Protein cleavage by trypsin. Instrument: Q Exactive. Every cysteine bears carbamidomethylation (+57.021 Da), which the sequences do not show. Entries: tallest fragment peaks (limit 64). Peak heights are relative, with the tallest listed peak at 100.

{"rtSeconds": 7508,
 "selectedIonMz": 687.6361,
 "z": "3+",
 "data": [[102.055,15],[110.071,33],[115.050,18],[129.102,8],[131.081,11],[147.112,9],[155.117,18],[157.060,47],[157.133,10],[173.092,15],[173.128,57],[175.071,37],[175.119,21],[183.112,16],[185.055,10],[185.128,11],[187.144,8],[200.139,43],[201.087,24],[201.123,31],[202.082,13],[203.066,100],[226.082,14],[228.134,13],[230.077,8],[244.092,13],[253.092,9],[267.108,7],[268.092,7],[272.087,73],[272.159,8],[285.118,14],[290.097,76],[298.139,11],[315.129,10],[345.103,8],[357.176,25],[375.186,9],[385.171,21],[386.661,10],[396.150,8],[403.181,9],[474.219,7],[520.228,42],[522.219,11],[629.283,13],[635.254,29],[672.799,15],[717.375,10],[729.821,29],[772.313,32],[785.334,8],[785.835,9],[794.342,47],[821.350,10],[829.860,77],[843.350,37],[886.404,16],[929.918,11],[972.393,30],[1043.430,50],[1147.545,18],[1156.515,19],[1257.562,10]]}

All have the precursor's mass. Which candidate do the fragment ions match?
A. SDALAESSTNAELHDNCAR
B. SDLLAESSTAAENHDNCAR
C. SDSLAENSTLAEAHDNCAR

Answer: C
Matching b and y ions: 7 for A, 7 for B and 22 for C.

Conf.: 0.99
Assignments: {"102.06": "imm(E)", "110.07": "imm(H)", "157.13": "LA-CO internal", "173.09": "AE-CO internal", "173.13": "SL-CO internal", "175.07": "a2", "175.12": "y1", "183.11": "SL-H2O internal", "185.06": "b2-H2O", "185.13": "LA internal", "201.09": "AE internal", "201.12": "SL internal", "202.08": "NS internal", "203.07": "b2", "226.08": "EN-H2O internal", "230.08": "DN internal", "244.09": "EN internal", "253.09": "HD internal", "272.09": "b3-H2O", "272.16": "SLA internal", "290.10": "b3", "315.13": "AEN internal", "375.19": "a4", "385.17": "b4-H2O", "386.66": "y6^2", "403.18": "b4", "474.22": "b5", "520.23": "y4", "522.22": "y9^2", "629.28": "y11^2", "635.25": "y5", "672.80": "y12^2", "729.82": "y13^2", "772.31": "y6", "785.33": "y14-H2O^2", "785.84": "y14-NH3^2", "794.34": "y14^2", "821.35": "y15-NH3^2", "829.86": "y15^2", "843.35": "y7", "886.40": "y16^2", "929.92": "y17^2", "972.39": "y8", "1043.43": "y9", "1156.52": "y10", "1257.56": "y11"}